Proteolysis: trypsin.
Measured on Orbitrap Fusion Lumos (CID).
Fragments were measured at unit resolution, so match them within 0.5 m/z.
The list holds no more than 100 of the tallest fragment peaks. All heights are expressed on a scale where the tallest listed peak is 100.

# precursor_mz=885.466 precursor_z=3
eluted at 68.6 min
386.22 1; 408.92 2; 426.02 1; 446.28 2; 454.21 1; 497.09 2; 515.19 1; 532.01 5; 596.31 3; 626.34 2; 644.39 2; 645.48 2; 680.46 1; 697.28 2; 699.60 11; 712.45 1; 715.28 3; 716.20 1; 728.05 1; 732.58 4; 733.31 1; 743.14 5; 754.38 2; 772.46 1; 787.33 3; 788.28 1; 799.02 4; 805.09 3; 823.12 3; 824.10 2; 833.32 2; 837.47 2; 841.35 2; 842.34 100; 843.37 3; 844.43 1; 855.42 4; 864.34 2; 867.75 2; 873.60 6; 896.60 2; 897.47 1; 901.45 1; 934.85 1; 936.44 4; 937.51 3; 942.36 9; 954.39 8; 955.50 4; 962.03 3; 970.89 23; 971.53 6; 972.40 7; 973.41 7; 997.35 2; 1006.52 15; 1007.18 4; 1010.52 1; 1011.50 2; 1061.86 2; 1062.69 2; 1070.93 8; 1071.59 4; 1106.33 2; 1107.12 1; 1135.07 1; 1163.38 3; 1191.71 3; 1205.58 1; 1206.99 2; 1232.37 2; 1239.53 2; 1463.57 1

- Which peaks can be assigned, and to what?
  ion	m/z
y7	787.33
y11++	699.60
y12++	743.14
y14++	842.34
y16++	942.36
y17++	970.89
y18++	1006.52
y19++	1070.93
y22++	1163.38
b7	644.39
b8	715.28
b11	972.40
b6-H2O	497.09
b9-H2O	754.38
b10-H2O	855.42
b11-H2O	954.39
b8 isotope	716.20
y7 isotope	788.28
b11-H2O isotope	955.50

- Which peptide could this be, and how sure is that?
  1) ELSGGAEAGTVPTSPGK[TMT6plex]VPEDSLAR (prob. 0.99)

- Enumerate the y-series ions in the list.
  y7, y11, y12, y14, y16, y17, y18, y19 and y22.

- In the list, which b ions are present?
  b7, b8 and b11.

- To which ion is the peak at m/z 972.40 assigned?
  m/z 972.40 is labelled b11, which refers to the first 11 residues (ELSGGAEAGTV), charge 1+.

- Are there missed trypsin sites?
  The enzyme failed to cut after K17, giving a count of 1.